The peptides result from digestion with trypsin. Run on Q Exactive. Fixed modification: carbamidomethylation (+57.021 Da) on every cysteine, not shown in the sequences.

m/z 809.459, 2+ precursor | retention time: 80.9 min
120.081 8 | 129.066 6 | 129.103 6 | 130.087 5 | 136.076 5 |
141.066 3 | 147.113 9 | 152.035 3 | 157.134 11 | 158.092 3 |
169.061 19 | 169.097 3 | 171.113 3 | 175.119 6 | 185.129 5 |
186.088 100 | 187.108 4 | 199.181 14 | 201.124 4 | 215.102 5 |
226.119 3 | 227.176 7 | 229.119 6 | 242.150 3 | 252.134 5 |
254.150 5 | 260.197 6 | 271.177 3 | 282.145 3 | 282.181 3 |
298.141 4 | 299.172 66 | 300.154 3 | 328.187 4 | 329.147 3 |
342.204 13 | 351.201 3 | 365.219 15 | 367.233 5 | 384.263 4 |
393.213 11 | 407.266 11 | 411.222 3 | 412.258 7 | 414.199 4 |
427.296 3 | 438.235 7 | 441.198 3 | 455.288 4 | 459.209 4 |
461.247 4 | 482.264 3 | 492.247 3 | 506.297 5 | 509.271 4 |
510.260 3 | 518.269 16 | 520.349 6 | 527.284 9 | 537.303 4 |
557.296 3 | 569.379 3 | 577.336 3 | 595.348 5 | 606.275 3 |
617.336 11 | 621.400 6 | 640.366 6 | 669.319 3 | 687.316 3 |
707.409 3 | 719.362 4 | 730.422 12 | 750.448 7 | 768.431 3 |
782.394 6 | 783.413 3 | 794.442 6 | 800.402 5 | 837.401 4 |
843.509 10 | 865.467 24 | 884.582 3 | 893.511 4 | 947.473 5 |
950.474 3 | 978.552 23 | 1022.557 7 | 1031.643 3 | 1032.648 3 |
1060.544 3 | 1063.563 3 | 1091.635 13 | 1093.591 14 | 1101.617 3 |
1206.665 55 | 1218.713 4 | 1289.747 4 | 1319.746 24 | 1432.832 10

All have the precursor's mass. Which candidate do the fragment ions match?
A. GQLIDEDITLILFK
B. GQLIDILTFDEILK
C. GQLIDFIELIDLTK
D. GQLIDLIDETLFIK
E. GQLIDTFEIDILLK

D

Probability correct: 0.99
Annotation:
ion	m/z
b2	186.09
b3	299.17
y10	1206.67
y7	865.47
y11	1319.75
y8	978.55
b2-NH3	169.06
internal LI-CO	199.18
y9	1091.64
internal LID	342.20
y3	407.27
y12	1432.83
y1	147.11
b5	527.28
imm(F)	120.08
y6	750.45
internal LI	227.18
b4	412.26
y2	260.20
internal ID	229.12
y1-H2O	129.10
y4	520.35
y5	621.40
b6	640.37
y1-NH3	130.09
internal ID-CO	201.12
a4	384.26
internal LIDL	455.29
b5-H2O	509.27
internal IDET	459.21
b3-NH3	282.15
internal QL	242.15
a3	271.18
a2	158.09
b5-NH3	510.26